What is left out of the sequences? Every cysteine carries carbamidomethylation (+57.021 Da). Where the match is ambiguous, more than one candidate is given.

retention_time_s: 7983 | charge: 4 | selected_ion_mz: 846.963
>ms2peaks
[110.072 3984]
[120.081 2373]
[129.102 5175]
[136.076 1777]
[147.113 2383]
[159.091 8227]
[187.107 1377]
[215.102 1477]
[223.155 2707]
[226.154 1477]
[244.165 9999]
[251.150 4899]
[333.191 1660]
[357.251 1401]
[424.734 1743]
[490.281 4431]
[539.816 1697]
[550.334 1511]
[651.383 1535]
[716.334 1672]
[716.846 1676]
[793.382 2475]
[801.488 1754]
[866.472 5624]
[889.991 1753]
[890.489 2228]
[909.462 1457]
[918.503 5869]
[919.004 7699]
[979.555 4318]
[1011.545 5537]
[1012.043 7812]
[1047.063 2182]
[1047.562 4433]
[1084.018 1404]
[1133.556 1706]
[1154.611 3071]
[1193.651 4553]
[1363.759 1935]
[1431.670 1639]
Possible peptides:
1. HLLSVTTNLVDVAWGSERPPVPSQPIYALPK 99%
Molecular formula: C156H246N40O44; Monoisotopic mass: 3383.8242 Da; Intensity explained: 85%; Backbone bonds with an ion: 15 of 30; From protein: Xaa-Pro aminopeptidase 2 (Xpnpep2, B1AVD1); Organism: Mus musculus; Order not shown by the fragments: H1-L2, L3-V5, T7-N8, S16-Q24, P25-A28
Fragment ions:
m/z 110.072: imm(H)
m/z 129.102: y1-18
m/z 136.076: imm(Y)
m/z 147.113: y1
m/z 159.091: imm(W)
m/z 187.107: int. SV
m/z 215.102: int. VD
m/z 223.155: a2
m/z 226.154: y2-18
m/z 244.165: y2
m/z 251.150: b2
m/z 357.251: y3
m/z 424.734: b8-18^2+
m/z 490.281: b9^2+
m/z 539.816: b10^2+
m/z 550.334: b5
m/z 651.383: b6
m/z 801.488: y7
m/z 866.472: b8
m/z 889.991: y16^2+
m/z 890.489: y16^2+ iso1
m/z 918.503: y17^2+
m/z 919.004: y17^2+ iso1
m/z 979.555: b9
m/z 1011.545: y18^2+
m/z 1012.043: y18^2+ iso1
m/z 1047.063: y19^2+
m/z 1047.562: y19^2+ iso1
m/z 1193.651: b11
m/z 1363.759: b13

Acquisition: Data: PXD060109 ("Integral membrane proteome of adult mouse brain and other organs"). The sample derives from Mus musculus. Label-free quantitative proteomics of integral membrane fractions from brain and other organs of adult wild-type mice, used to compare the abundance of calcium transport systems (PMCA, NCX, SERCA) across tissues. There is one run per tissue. Proteins were cut into peptides with trypsin.